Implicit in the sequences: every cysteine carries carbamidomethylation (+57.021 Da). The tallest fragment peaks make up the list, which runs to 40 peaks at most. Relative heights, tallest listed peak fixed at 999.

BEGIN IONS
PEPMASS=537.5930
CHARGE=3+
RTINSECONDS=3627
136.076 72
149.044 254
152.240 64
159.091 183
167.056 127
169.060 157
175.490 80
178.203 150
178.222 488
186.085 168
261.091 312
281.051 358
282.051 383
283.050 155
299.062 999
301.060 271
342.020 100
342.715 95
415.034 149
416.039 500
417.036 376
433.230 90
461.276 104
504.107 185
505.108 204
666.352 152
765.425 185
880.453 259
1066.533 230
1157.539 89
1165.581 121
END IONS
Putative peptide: GQMEVWDVK[GG]NYK
Match probability: 65%
Not ruled out: GQMEVWDVKNYK[GG] [35%]
Too few site-determining ions to place the modification firmly.
Protein: Eukaryotic translation initiation factor 2A (EIF2A, Q9BY44)
Residues: 339-350
Protein's organism: Homo sapiens
Observed mass: 1609.757 Da
Assigned peaks, assuming the first: 666.352 = y4; 765.425 = y5; 880.453 = y6; 1066.533 = y7; 1165.581 = y8; 186.085 = b2; 169.060 = b2-NH3; 136.076 = imm Y; 159.091 = imm W

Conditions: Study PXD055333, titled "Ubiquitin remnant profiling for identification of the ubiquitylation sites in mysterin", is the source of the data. This sample is of Homo sapiens origin. Recorded for this sample: strain: HEK293T; material: cells; genotype: mysterin ATPase mutant (K2426A/K2775A) overexpression; extract: K-ε-GG ubiquitin remnant peptide enrichment. Digestion was done with trypsin. Instrument: Orbitrap Fusion Lumos; fragmentation: HCD.